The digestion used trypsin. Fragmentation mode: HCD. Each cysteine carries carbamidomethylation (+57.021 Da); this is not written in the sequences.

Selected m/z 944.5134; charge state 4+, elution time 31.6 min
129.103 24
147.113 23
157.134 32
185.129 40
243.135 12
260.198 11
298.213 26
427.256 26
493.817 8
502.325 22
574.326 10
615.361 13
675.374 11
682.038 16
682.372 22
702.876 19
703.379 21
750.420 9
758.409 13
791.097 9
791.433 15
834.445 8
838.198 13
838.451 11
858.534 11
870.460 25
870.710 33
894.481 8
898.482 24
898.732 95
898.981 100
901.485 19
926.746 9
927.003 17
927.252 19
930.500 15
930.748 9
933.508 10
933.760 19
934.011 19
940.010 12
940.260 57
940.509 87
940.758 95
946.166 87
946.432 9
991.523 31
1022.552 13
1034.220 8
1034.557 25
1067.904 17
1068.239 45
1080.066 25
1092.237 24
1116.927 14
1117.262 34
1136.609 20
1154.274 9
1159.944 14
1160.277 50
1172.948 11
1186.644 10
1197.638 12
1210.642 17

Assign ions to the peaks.
y_1+	147.113
y_2+	260.198
y_4+	502.325
y_7+	858.534
y_8++	493.817
y_10++	615.361
y_15++	901.485
y_17++	1022.552
y_17+++	682.038
y_18++	1080.066
y_19++	1136.609
y_20+++	791.097
y_25+++	991.523
y_26+++	1034.220
y_27+++	1067.904
y_28+++	1116.927
y_29+++	1159.944
y_30+++	1197.638
y_30++++	898.482
y_31++++	926.746
b_2+	185.129
b_3+	298.213
b_4+	427.256
b_5+	574.326
b_6+	675.374
b_12++	702.876
y_1-H2O+	129.103
a_2+	157.134
prec-H2O++++	940.010
prec-NH3++++	940.260
y_17+++ 13C	682.372
b_12++ 13C	703.379
y_20+++ 13C	791.433
y_30++++ 13C	898.732
y_30++++ 13C2	898.981
y_31++++ 13C	927.003
y_31++++ 13C2	927.252
prec-NH3++++ 13C	940.509
prec-NH3++++ 13C2	940.758
y_26+++ 13C	1034.557
y_27+++ 13C	1068.239
y_28+++ 13C	1117.262
y_29+++ 13C	1160.277

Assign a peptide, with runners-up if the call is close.
1. ALIEFTKPFVEEVIDNKENSLENEKLKDELLK: 99%